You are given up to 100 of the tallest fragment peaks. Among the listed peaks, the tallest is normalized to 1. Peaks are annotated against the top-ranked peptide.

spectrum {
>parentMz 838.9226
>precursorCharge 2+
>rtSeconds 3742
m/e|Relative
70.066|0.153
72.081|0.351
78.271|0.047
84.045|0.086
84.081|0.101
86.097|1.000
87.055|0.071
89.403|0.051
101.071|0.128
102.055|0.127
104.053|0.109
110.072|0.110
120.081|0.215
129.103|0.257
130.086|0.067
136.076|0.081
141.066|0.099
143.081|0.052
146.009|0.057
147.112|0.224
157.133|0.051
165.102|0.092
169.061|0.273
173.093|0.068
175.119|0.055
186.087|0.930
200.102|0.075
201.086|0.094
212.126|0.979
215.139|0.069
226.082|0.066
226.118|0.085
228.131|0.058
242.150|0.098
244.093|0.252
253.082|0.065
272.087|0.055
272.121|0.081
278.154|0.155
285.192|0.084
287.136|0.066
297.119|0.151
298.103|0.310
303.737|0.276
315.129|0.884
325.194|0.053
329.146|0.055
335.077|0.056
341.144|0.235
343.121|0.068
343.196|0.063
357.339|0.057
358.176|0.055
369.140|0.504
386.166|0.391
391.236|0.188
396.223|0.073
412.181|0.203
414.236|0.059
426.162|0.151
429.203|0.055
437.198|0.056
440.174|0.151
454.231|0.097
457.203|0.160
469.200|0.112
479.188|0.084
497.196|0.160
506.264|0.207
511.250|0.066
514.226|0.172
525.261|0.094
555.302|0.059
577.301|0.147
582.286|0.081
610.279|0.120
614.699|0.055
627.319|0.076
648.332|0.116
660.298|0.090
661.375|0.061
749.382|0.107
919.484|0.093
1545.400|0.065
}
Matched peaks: y1 +K at 147.11, y2 +M at 278.15, y3 +L at 391.24, y4 +D at 506.26, y5 +A at 577.30, y6 +A at 648.33, y7 +T at 749.38, y9 +GL at 919.48, b2 +AN at 186.09, b3 +E at 315.13, b4 +A at 386.17, b5 +A at 457.20, b6 +G at 514.23, y1-H2O at 129.10, y1-NH3 at 130.09, b2-NH3 at 169.06, b3-H2O at 297.12, b3-NH3 at 298.10, b4-NH3 at 369.14, b5-NH3 at 440.17, b6-NH3 at 497.20, b7-NH3 at 610.28, a3 at 287.14, AA internal at 143.08, TA internal at 173.09, AAG internal at 200.10, EA internal at 201.09, LT internal at 215.14, NE-H2O internal at 226.08, AGI internal at 242.15, NE internal at 244.09, EAA internal at 272.12, EAAG internal at 329.15, GLTA internal at 343.20, E-H2O immonium at 84.05, K-NH3 immonium at 84.08, L/I immonium at 86.10, N immonium at 87.06, E immonium at 102.06, M immonium at 104.05
What it could be:
1. ANEAAGIMGLTAADLMK (0.98)
Modifications: none
Theoretical neutral mass: 1675.8273 Da
Precursor error: +2.0 ppm
Matched intensity: 62%
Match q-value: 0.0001
Observed mass: 1675.831 Da
Order taken from the database: A1-N2, I7-M8, G9-L10

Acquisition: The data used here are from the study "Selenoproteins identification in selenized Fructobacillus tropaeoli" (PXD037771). Taxon: Fructobacillus tropaeoli. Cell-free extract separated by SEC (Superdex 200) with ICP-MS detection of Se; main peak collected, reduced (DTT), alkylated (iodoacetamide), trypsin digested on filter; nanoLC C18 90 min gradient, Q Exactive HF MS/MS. Peptides were produced with trypsin as the protease. Spectra were acquired by HCD fragmentation; the instrument was Q Exactive HF.